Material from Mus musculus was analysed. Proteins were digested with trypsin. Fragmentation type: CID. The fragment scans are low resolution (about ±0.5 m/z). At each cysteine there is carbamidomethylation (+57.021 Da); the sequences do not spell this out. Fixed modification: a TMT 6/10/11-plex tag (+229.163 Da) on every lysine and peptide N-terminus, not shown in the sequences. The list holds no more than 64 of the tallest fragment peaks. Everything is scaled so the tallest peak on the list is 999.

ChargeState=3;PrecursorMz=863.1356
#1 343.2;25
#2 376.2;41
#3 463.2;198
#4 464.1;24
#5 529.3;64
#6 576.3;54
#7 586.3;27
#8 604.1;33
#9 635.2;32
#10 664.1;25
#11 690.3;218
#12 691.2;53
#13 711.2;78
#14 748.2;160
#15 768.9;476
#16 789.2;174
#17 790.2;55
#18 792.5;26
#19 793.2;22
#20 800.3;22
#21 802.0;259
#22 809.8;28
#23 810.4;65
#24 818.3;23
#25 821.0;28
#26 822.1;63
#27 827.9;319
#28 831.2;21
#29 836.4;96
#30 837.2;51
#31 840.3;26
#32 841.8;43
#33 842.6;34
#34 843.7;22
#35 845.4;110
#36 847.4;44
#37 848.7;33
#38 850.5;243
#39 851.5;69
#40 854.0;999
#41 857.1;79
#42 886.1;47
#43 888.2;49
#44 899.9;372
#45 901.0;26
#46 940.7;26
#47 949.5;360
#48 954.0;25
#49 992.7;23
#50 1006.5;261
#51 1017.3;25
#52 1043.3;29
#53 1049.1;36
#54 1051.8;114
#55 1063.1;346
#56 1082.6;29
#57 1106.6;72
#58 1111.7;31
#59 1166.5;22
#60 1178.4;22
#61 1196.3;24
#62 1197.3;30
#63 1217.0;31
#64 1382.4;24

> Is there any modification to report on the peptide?
Modifications to report: none.

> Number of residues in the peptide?
Number of residues: 19.

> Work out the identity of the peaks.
[(376.2, "y1"), (463.2, "y2"), (576.3, "y3"), (690.3, "y4"), (789.2, "y5"), (1051.8, "y7"), (1166.5, "y8"), (711.2, "b11^2"), (768.9, "b12^2"), (850.5, "b13^2"), (899.9, "b14^2"), (949.5, "b15^2"), (1006.5, "b16^2"), (1106.6, "b18^2"), (691.2, "y4 iso1"), (790.2, "y5 iso1")]

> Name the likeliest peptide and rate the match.
SFRPAAQASFEDYVVNISK
ID confidence: very strong
Alternatives: none in contention